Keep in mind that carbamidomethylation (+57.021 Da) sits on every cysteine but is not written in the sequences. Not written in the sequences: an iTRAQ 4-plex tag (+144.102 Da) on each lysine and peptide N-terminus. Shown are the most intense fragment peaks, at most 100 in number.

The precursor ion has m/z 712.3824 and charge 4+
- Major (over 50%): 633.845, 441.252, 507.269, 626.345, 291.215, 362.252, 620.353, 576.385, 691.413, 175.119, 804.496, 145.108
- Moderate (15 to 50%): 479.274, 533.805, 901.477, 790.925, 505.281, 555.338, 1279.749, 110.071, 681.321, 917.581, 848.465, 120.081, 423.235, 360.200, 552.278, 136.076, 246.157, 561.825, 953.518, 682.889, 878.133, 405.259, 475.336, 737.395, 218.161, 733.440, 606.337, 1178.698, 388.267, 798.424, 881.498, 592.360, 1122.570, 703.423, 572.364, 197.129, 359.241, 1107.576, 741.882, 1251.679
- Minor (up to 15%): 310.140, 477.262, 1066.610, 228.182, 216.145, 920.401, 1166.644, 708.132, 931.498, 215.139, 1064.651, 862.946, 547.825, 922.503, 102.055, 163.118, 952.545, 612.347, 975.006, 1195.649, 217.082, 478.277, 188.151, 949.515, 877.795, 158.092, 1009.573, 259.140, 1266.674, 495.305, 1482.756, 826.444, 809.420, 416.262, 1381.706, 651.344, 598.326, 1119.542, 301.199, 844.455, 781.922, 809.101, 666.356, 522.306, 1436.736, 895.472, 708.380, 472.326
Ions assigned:
  175.119 y1 +R
  423.235 y3 +FT
  552.278 y4 +E
  681.321 y5 +E
  953.518 y6 +K
  477.262 y6++
  1066.610 y7 +L
  533.805 y7++
  1195.649 y8 +E
  598.326 y8++
  1266.674 y9 +A
  633.845 y9++
  1381.706 y10 +D
  1482.756 y11 +T
  741.882 y11++
  798.424 y12++ +L
  862.946 y13++ +E
  877.795 y21+++
  216.145 b1 +A
  416.262 b3 +TV
  572.364 b4 +R
  881.498 b7 +PPD
  441.252 b7++
  505.281 b8++ +Q
  561.825 b9++ +L
  1251.679 b10 +E
  626.345 b10++
  682.889 b11++ +L
  790.925 b13++ +TD
  826.444 b14++ +A
  158.092 y1-NH3
  259.140 y2-NH3
  975.006 y15-NH3++
  555.338 b4-NH3
  781.922 b13-H2O++
  188.151 a1
  388.267 a3
  708.132 precursor-NH3++++
  949.515 precursor+++
  197.129 LT-H2O internal
  215.139 LT internal
  217.082 TD internal
  310.140 PPD internal
  102.055 immonium E
  120.081 immonium F
  145.108 intact tag
  708.380 precursor-NH3++++ iso1
  878.133 y21+++ iso1
Suggested sequence: ATVRPPDQLELTDAELKEEFTR
Reliability: 99%
Mods: only the fixed ones; Calculated monoisotopic mass: 2845.5065 Da; Backbone bonds with an ion: 17 of 21; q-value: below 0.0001; Protein match: Dynein axonemal intermediate chain 1 (Dnai1, Q8C0M8); Location: 40-61; Observed mass: 2845.500 Da; Order taken from the database: T2-V3, P5-D7, F20-T21

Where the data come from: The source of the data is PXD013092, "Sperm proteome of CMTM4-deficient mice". Source species: Mus musculus. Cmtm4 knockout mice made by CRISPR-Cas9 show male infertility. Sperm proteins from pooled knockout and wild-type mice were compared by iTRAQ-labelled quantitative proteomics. Experimental condition: material: sperm; itraq mix: Cmtm4 knockout and wild type. The peptides result from digestion with trypsin. The measurements were made on Q Exactive.